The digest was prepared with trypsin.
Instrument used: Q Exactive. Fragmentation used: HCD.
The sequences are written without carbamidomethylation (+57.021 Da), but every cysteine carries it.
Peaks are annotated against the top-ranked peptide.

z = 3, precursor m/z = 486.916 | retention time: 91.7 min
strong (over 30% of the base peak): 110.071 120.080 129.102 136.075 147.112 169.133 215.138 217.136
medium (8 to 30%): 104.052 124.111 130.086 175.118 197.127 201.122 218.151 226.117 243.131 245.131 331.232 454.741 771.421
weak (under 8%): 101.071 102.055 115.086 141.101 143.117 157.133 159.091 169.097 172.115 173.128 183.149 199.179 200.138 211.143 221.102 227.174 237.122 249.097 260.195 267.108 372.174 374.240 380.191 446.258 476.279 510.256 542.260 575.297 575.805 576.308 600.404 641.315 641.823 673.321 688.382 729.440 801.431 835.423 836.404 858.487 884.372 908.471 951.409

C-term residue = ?
K (lysine).

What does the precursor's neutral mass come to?
Result 1457.726 Da; calc: (m/z − 1.00728) × 3.

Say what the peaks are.
147.112 y1 +K | 218.151 y2 +A | 331.232 y3 +L | 446.258 y4 +D | 575.297 y5 +E | 688.382 y6 +L | 835.423 y7 +M[+15.9949] | 673.321 y11^2+ | 245.131 b2 +LM | 129.102 y1-H2O | 130.086 y1-NH3 | 200.138 y2-H2O | 201.122 y2-NH3 | 771.421 y7-CH4SO | 542.260 y9-H2O^2+ | 217.136 a2 | 380.191 internal IEH | 102.055 imm E | 104.052 imm M | 110.071 imm H

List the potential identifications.
LMIEHM[+15.9949]LEDLAK
How sure: firm

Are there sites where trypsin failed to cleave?
No missed cleavages.

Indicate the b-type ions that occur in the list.
b2.

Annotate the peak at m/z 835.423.
m/z: 835.423 | Ion: y7 | Description: the last 7 residues (MLEDLAK), charge 1+

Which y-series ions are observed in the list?
y1, y2, y3, y4, y5, y6, y7 and y11.